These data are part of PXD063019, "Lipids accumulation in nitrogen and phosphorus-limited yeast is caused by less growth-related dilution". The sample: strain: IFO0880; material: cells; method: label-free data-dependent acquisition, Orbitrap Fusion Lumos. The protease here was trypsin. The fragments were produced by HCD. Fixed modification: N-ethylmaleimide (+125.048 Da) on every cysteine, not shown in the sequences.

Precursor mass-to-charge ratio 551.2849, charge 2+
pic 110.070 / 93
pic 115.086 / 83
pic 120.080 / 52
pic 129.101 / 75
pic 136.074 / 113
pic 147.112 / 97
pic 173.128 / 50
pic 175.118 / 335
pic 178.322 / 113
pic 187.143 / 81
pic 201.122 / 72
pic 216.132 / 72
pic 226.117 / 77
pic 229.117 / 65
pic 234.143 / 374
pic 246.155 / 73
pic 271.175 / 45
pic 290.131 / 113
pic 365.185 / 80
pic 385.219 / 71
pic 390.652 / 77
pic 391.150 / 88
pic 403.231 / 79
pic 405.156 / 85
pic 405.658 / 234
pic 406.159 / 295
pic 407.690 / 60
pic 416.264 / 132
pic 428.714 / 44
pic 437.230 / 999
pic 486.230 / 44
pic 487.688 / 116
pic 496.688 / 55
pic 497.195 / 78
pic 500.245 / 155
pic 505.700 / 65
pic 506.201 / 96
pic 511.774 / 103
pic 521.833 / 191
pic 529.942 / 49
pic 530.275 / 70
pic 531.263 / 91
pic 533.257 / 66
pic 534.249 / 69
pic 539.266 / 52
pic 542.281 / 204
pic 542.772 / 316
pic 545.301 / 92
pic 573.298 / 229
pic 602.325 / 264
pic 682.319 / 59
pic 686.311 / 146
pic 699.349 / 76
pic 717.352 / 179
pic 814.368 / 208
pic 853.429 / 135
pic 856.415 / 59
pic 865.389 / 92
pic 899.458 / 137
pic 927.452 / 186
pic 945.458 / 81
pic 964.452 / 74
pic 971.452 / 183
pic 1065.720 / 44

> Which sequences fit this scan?
LDRDGEQLR
How sure: firm

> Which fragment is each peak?
175.118: y1, 201.122: a2, 229.117: b2, 271.175: y2-NH3, 385.219: b3, 407.690: b7 2+, 416.264: y3, 428.714: y7-NH3 2+, 437.230: y7 2+, 486.230: y8-NH3 2+, 500.245: b4, 542.281: parent-H2O 2+, 542.772: parent-NH3 2+, 545.301: y4, 602.325: y5, 686.311: b6, 717.352: y6, 814.368: b7, 899.458: a8, 927.452: b8, 971.452: y8-NH3

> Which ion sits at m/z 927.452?
The peak at m/z 927.452 is assigned to b8, which represents the first 8 residues (LDRDGEQL), charge 1+.

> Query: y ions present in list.
y1, y3, y4, y5, y6 and y7.

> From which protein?
Proteophosphoglycan 5 (FGENESH: predicted gene_5.187, A0A0K3CHW7, Rhodotorula toruloides), residues 660 to 668 (shared; other genes: 2).

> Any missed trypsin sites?
Yes: after R3 (1 in all).